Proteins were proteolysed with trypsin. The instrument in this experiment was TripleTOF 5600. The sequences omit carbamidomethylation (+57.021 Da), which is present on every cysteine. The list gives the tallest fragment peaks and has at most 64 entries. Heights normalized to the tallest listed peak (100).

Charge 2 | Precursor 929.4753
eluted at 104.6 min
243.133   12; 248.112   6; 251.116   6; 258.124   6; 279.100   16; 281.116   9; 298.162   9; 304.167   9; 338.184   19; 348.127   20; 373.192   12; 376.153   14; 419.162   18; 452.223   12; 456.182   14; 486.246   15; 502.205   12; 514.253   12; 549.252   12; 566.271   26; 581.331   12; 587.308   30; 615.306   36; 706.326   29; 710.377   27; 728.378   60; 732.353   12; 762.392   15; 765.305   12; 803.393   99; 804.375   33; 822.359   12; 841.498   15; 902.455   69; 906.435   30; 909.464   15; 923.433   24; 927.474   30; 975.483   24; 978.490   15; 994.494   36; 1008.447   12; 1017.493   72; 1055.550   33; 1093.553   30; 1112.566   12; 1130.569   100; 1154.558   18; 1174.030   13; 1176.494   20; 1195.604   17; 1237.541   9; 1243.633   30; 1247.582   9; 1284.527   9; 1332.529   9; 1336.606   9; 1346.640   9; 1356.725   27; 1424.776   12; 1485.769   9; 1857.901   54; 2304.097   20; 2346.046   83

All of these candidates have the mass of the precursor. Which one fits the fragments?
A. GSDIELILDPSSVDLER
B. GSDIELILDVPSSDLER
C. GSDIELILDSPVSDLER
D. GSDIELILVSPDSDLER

Pick B, GSDIELILDVPSSDLER. For the b and y ions, the match counts are 10 for A, 13 for B, 10 for C and 9 for D.

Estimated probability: 99%
Explained peaks: int IE 243.13, y_2 304.17, b_5 502.21, y_4-H2O 514.25, b_6 615.31, y_6 706.33, b_7-H2O 710.38, b_7 728.38, y_7 803.39, y_8 902.46, y_9 1017.49, b_10 1055.55, y_10-H2O 1112.57, y_10 1130.57, y_11 1243.63, y_12 1356.73, y_13 1485.77